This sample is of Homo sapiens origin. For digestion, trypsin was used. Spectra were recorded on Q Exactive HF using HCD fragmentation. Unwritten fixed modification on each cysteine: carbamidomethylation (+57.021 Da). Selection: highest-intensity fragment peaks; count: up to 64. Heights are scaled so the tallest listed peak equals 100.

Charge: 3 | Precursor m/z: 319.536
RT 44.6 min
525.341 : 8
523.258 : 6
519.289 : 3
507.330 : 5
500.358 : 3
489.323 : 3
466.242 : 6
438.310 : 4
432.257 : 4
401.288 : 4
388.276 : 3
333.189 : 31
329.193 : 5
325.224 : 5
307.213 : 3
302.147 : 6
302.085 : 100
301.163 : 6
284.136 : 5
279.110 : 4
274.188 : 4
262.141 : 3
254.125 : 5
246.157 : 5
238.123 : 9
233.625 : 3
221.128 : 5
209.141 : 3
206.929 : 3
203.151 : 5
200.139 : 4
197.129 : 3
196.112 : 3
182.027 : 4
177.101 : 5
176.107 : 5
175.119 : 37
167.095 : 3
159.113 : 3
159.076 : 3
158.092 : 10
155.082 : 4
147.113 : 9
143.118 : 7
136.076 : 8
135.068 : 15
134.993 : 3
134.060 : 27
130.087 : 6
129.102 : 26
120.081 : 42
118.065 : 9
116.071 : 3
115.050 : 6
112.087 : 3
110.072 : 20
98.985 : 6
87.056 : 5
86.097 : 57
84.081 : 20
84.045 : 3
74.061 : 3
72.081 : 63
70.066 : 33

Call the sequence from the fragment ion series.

A neutral mass of 955.586 Da follows from the precursor at m/z 319.536 with charge 3+.

For the y series, read from the C-terminus and start from water plus a proton (19.018):
y1 175.119: +156.101 = R
y2 246.157: +71.038 = A
y3 333.189: +87.032 = S
y4 432.257: +99.068 = V
y5 519.289: +87.032 = S
Going from the last y ion to the whole peptide (MH+): 437.30 = residues not identified by this step

Here is the b series, read from the N-terminus and starting from a proton (1.007):
b? 325.224: +324.217 = residues not identified by this step
b? 438.310: +113.086 = L/I
b? 525.341: +87.031 = S

That gives <324.217>LSVSAR; these steps do not settle the rest. L is written for L/I.

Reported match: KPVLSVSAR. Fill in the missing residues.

324.217 = KPV (calculated 324.216)
Calculated mass 955.581 Da; observed 955.586 Da.

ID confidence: 99%
Peak labels:
  70.07 imm(P)
  72.08 imm(V)
  84.08 imm(K-NH3)
  86.10 imm(L/I)
  112.09 imm(R-NH3)
  158.09 y1-NH3
  175.12 y1
  246.16 y2
  307.21 b3-H2O
  325.22 b3
  333.19 y3
  432.26 y4
  438.31 b4
  507.33 b5-H2O
  519.29 y5
  525.34 b5